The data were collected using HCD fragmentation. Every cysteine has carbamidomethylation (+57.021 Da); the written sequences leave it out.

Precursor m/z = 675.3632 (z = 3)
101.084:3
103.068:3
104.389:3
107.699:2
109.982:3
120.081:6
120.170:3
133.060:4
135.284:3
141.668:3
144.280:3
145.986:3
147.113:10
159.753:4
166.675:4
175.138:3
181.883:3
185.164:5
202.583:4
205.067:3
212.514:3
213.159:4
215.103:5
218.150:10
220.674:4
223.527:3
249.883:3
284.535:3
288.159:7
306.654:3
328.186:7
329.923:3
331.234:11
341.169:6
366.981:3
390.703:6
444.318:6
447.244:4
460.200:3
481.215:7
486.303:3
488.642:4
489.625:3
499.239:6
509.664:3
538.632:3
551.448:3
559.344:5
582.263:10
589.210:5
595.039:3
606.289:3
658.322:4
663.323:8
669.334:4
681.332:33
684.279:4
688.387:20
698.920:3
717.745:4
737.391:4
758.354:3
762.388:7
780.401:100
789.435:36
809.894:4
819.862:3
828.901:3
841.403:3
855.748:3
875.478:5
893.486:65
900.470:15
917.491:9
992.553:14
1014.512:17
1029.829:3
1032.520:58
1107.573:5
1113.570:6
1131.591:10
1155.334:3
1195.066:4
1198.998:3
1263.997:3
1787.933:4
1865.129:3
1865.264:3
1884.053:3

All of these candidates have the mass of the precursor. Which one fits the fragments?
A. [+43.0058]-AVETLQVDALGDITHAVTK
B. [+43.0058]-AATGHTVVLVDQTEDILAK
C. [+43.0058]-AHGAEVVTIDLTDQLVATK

Option B. How many b and y ions match? 1 for A, 20 for B and 2 for C.

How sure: secure
Explained peaks: b8 = 780.401, b9 = 893.486, y9 = 1032.520, y7 = 789.435, b7 = 681.332, y6 = 688.387, y9-H2O = 1014.512, y8-NH3 = 900.470, b10 = 992.553, y3 = 331.234, y2 = 218.150, b6 = 582.263, y10 = 1131.591, y1 = 147.113, y8 = 917.491, b7-H2O = 663.323, int(LVD) = 328.186, b8-H2O = 762.388, b5 = 481.215, y4 = 444.318, y10-H2O = 1113.570, b7(2+) = 341.169, b8(2+) = 390.703, int(VD) = 215.103, y5 = 559.344, b11 = 1107.573, b9-H2O = 875.478, int(VL-CO) = 185.164, int(VL) = 213.159, b9(2+) = 447.244